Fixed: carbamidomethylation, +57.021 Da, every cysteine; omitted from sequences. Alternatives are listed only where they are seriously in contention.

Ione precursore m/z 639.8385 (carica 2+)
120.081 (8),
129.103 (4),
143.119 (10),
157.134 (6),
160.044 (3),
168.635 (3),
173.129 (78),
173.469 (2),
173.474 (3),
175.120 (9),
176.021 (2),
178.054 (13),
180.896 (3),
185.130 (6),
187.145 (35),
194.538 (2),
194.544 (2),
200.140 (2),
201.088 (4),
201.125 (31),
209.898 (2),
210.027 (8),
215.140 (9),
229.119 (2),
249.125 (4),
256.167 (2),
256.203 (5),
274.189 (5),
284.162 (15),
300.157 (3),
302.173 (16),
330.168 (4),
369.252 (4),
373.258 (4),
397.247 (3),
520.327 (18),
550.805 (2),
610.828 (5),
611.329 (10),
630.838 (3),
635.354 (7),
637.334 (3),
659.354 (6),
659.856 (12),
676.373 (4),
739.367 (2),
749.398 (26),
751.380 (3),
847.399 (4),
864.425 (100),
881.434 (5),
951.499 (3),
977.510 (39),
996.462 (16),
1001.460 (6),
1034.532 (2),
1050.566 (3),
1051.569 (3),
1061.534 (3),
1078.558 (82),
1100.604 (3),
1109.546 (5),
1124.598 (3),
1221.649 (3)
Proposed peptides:
1. SITIDNDFVVR (near certain)
Formula: C56H91N15O19 | Theoretical neutral mass: 1277.6616 Da | Intensity explained: 72% | Measured neutral mass: 1277.662 Da
Peak assignments:
120.081 (8) F immonium,
129.103 (4) unassigned,
143.119 (10) unassigned,
157.134 (6) unassigned,
160.044 (3) unassigned,
168.635 (3) unassigned,
173.129 (78) a2,
173.469 (2) unassigned,
173.474 (3) unassigned,
175.120 (9) y1,
176.021 (2) unassigned,
178.054 (13) unassigned,
180.896 (3) unassigned,
185.130 (6) unassigned,
187.145 (35) int(IT-CO),
194.538 (2) unassigned,
194.544 (2) unassigned,
200.140 (2) unassigned,
201.088 (4) unassigned,
201.125 (31) b2,
209.898 (2) unassigned,
210.027 (8) unassigned,
215.140 (9) int(IT),
229.119 (2) int(ID),
249.125 (4) unassigned,
256.167 (2) unassigned,
256.203 (5) unassigned,
274.189 (5) y2,
284.162 (15) b3-H2O,
300.157 (3) unassigned,
302.173 (16) b3,
330.168 (4) int(TID),
369.252 (4) unassigned,
373.258 (4) y3,
397.247 (3) b4-H2O,
520.327 (18) y4,
550.805 (2) unassigned,
610.828 (5) unassigned,
611.329 (10) unassigned,
630.838 (3) precursor-H2O++,
635.354 (7) y5,
637.334 (3) unassigned,
659.354 (6) unassigned,
659.856 (12) unassigned,
676.373 (4) unassigned,
739.367 (2) unassigned,
749.398 (26) y6,
751.380 (3) unassigned,
847.399 (4) y7-NH3,
864.425 (100) y7,
881.434 (5) unassigned,
951.499 (3) unassigned,
977.510 (39) y8,
996.462 (16) unassigned,
1001.460 (6) unassigned,
1034.532 (2) unassigned,
1050.566 (3) unassigned,
1051.569 (3) unassigned,
1061.534 (3) y9-NH3,
1078.558 (82) y9,
1100.604 (3) unassigned,
1109.546 (5) unassigned,
1124.598 (3) unassigned,
1221.649 (3) unassigned

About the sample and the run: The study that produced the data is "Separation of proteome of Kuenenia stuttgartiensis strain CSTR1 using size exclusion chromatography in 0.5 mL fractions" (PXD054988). The sample was sourced from Candidatus Kuenenia stuttgartensis. Cell extract of the anammox bacterium Kuenenia stuttgartiensis strain CSTR1 was separated by size exclusion chromatography into 0.5 mL fractions. Each fraction and the crude extract were analysed by shotgun proteomics to map protein elution profiles. Sample details: run type: fraction series; strain: CSTR1; material: cell extract; extract: size exclusion fraction F4 (0.5 mL); fraction: F4. The protease here was trypsin. Setup: Orbitrap Fusion, HCD.